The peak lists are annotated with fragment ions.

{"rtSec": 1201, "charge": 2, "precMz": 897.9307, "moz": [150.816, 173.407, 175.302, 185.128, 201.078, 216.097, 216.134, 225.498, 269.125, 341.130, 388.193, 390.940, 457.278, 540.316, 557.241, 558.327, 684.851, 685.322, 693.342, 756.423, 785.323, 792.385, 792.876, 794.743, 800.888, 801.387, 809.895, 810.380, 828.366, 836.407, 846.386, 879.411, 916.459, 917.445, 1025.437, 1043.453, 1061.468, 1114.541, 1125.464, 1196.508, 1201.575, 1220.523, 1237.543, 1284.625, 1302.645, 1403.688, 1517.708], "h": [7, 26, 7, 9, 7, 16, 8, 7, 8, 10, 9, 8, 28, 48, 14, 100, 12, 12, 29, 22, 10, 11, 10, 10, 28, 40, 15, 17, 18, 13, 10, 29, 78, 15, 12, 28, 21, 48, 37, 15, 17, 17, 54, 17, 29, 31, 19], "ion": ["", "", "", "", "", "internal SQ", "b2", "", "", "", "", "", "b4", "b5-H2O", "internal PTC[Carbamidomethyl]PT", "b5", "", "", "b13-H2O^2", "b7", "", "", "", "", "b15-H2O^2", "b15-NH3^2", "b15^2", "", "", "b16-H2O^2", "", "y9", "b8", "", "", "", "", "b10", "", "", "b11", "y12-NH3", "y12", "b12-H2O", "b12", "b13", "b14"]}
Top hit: KSQLTPTC[Carbamidomethyl]PTSTTNTAS (99%)
Molecular formula: C72H123N21O30S | Theoretical neutral mass: 1793.8465 Da | Intensity explained: 68% | Backbone bonds with an ion: 11 of 16 | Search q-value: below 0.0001 | From protein: Protein translocase subunit SecD (secD, A0A0D8FXC6) | Protein positions: 130-146 | Organism: Ferrimicrobium acidiphilum | Measured neutral mass: 1793.847 Da | Order taken from the database: K1-S2, Q3-L4, P6-T7, P9-T10, A16-S17

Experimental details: Organism(s): Ferrimicrobium acidiphilum DSM 19497. Proteins were subjected to digestion with trypsin. Acquisition: HCD on Orbitrap Fusion.